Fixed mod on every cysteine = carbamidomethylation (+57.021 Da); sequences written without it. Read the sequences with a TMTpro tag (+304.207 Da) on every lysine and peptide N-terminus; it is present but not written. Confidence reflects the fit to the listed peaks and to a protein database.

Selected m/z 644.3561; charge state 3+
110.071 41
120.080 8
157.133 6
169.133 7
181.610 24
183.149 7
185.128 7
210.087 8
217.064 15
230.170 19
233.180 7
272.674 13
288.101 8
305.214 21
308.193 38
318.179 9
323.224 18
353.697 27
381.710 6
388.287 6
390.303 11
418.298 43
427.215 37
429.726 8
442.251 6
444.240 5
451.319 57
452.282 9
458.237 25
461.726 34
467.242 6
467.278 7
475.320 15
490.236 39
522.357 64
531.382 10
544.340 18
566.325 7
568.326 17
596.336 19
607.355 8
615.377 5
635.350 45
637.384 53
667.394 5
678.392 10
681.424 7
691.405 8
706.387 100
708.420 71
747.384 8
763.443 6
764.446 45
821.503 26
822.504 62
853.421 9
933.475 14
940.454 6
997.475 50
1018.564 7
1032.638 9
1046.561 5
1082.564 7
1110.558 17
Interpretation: IGCAM[Oxidation]SGLIADAK
Estimated probability: 0.99
Alternative assignments: -
Calculated mass: 1930.0513 Da | Error: -2.5 ppm | Matched intensity: 49% | Protein match: Proteasome subunit alpha type-5 (PSMA5, P28066) | Location: 74-86 | Taxon: Homo sapiens | Observed mass: 1930.046 Da | Cleavage: one end was not made by the enzyme | Stretches of unproven order: none
Peak labels:
| m/z | ion |
|---|---|
| 451.319 | y(1) |
| 522.357 | y(2) |
| 637.384 | y(3) |
| 708.420 | y(4) |
| 821.503 | y(5) |
| 418.298 | b(1) |
| 475.320 | b(2) |
| 635.350 | b(3) |
| 706.387 | b(4) |
| 853.421 | b(5) |
| 940.454 | b(6) |
| 997.475 | b(7) |
| 1110.558 | b(8) |
| 933.475 | b(7)-CH4SO |
| 1046.561 | b(8)-CH4SO |
| 390.303 | a(1) |
| 607.355 | a(3) |
| 678.392 | a(4) |
| 1082.564 | a(8) |
| 157.133 | int(IA-CO) |
| 185.128 | int(IA) |
| 305.214 | intact tag |

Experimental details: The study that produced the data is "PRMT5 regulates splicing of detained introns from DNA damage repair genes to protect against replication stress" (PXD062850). The sample under study is from Homo sapiens. Conditions of this sample: material: Merkel cell carcinoma cells. The proteins had been digested by trypsin. Fragment spectra were generated by HCD and measured on Orbitrap Eclipse.